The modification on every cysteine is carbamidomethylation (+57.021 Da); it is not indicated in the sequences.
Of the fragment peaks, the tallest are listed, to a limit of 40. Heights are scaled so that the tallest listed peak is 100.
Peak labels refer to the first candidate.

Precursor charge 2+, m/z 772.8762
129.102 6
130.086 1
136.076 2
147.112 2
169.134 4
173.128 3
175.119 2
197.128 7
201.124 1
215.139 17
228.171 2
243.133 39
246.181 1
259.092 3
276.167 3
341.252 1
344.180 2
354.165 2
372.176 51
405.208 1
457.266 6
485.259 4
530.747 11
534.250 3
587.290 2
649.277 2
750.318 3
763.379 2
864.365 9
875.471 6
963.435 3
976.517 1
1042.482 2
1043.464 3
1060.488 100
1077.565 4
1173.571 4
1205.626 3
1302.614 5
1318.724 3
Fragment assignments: int. PV-CO 169.134 | y(1) 175.119 | int. PV 197.128 | a(2) 215.139 | b(2) 243.133 | int. EE 259.092 | y(2) 276.167 | a(3) 344.180 | b(3)-H2O 354.165 | b(3) 372.176 | y(3) 405.208 | a(4) 457.266 | b(4) 485.259 | y(9)++ 530.747 | y(4) 534.250 | y(10)++ 587.290 | y(5) 649.277 | y(6) 750.318 | y(7) 864.365 | y(8) 963.435 | y(9)-H2O 1042.482 | y(9)-NH3 1043.464 | y(9) 1060.488 | y(10) 1173.571 | y(11) 1302.614
Candidate: LEEIPVNTDEETR (0.99)
Modified residues: none; Calculated monoisotopic mass: 1543.7366 Da; Precursor error: +0.8 ppm; Share of listed intensity explained: 88%; Observed mass: 1543.738 Da

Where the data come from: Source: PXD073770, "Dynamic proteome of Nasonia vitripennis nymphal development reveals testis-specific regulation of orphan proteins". The sample material stems from Nasonia vitripennis. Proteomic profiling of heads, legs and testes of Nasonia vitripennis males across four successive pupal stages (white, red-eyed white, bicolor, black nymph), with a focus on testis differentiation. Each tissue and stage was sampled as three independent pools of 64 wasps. Digest: trypsin. Spectra from Q Exactive HF.